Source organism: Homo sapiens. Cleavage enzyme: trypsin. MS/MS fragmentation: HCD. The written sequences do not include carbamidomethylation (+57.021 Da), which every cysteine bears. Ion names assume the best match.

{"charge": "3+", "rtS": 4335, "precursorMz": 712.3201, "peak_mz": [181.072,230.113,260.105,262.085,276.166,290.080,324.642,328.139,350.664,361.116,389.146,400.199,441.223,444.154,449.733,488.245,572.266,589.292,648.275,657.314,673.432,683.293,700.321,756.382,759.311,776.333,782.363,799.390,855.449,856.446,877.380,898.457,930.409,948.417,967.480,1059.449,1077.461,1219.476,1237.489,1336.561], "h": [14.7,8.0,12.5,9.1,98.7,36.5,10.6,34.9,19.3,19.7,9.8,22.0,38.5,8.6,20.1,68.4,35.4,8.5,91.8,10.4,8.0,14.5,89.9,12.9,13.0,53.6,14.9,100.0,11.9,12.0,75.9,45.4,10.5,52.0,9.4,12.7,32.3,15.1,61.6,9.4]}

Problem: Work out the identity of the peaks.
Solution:
- b1+, 181.072
- internal TQ, 230.113
- internal MQ, 260.105
- internal CE-CO, 262.085
- y2+, 276.166
- internal CE, 290.080
- y5++, 324.642
- b2+, 328.139
- b5++, 350.664
- internal CEA, 361.116
- internal VCE, 389.146
- b6++, 400.199
- b3+, 441.223
- b7++, 449.733
- y4+, 488.245
- b4+, 572.266
- y5+, 648.275
- b5-NH3+, 683.293
- b5+, 700.321
- y6-NH3+, 759.311
- y6+, 776.333
- b6+, 799.390
- y7+, 877.380
- b7+, 898.457
- y8+, 948.417
- y9-H2O+, 1059.449
- y9+, 1077.461
- y10-H2O+, 1219.476
- y10+, 1237.489
- y11+, 1336.561

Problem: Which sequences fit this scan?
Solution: [Carbamyl]-HFIMQVVCEATQCPDTR (0.99)